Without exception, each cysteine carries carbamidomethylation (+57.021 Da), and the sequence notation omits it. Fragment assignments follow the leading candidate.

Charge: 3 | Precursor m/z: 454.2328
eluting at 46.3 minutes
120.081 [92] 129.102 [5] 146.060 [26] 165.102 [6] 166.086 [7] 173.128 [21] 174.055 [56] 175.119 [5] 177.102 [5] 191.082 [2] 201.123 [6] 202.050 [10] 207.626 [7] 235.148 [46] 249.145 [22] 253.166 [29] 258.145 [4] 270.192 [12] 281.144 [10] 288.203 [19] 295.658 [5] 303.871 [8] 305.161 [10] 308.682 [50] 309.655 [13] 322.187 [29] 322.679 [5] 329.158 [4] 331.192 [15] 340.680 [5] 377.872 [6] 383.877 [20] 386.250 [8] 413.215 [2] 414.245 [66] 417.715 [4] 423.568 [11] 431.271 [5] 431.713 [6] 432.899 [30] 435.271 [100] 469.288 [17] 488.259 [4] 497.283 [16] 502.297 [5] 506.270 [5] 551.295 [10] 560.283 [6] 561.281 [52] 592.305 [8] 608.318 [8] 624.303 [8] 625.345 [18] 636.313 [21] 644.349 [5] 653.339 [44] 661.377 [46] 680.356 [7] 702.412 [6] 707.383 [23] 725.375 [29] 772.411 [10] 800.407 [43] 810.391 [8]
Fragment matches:
166.086	y1
322.187	y2
435.271	y3
653.339	y4
800.407	y5
624.303	y9^2
270.192	b2
414.245	b4
207.626	b4^2
561.281	b5
281.144	b5^2
305.161	y2-17
636.313	y4-17
592.305	y9-64^2
253.166	b2-17
497.283	b5-64
644.349	b6-64
386.250	a4
432.899	prec-64^3
488.259	int W[Dioxidation]LR
120.081	imm(F)
Rank 1: IRSGM[Oxidation]FW[Dioxidation]LRF
Match probability: 0.90
Modified residues: oxidation on M5 and dioxidation on W7; Formula: C63H93N17O15S; Monoisotopic mass: 1359.6758 Da; Precursor mass error: +0.6 ppm; Matched intensity: 50%; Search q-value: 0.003; Order taken from the database: S3-G4

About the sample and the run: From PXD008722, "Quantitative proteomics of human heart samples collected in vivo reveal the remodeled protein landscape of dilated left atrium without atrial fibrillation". Sample species: Homo sapiens. Sample conditions: material: right atrium biopsy; clinical group: mitral valve regurgitation; fraction: 8. Protein digestion was performed with trypsin. Mass spectrometer: Q Exactive. Fragmentation method: HCD.